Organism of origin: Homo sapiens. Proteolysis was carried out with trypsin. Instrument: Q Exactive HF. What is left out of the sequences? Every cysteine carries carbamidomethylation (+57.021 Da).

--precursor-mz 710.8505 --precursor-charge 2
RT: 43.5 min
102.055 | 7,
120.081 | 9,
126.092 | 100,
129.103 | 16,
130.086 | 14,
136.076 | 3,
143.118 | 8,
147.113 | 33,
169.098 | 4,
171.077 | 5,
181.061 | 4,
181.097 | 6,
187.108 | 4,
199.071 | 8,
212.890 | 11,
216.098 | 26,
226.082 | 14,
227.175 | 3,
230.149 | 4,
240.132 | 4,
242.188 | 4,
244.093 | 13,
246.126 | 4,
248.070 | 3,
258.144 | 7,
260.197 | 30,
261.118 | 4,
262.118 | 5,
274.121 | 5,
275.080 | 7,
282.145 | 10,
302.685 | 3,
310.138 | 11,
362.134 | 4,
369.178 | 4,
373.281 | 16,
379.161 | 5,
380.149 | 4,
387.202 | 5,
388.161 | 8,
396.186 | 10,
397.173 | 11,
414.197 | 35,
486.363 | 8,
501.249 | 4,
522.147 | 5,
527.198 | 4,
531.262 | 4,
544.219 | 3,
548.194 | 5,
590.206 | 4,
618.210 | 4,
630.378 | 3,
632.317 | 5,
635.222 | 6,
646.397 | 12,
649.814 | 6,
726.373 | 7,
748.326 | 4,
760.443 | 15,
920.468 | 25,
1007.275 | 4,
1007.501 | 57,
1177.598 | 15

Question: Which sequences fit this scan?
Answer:
  NEK[+42.0106]SCNCLLLK (confidence 99%)

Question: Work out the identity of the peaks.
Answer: 102.055 [immonium E] | 126.092 [immonium K(ac)-NH3] | 129.103 [y1-H2O] | 130.086 [y1-NH3] | 143.118 [immonium K(ac)] | 147.113 [y1] | 216.098 [a2] | 226.082 [b2-H2O] | 227.175 [internal-LL] | 230.149 [internal-K[+42.0106]S-CO] | 240.132 [internal-K[+42.0106]S-H2O] | 242.188 [y2-H2O] | 244.093 [b2] | 246.126 [internal-CL-CO] | 248.070 [internal-SC] | 258.144 [internal-K[+42.0106]S] | 260.197 [y2] | 274.121 [internal-CL] | 275.080 [internal-CN] | 373.281 [y3] | 388.161 [b6++] | 396.186 [b3-H2O] | 397.173 [b3-NH3] | 414.197 [b3] | 486.363 [y4] | 501.249 [internal-NCLL] | 522.147 [internal-SCNC] | 548.194 [internal-CNCL] | 646.397 [y5] | 760.443 [y6] | 920.468 [y7] | 1007.501 [y8] | 1177.598 [y9]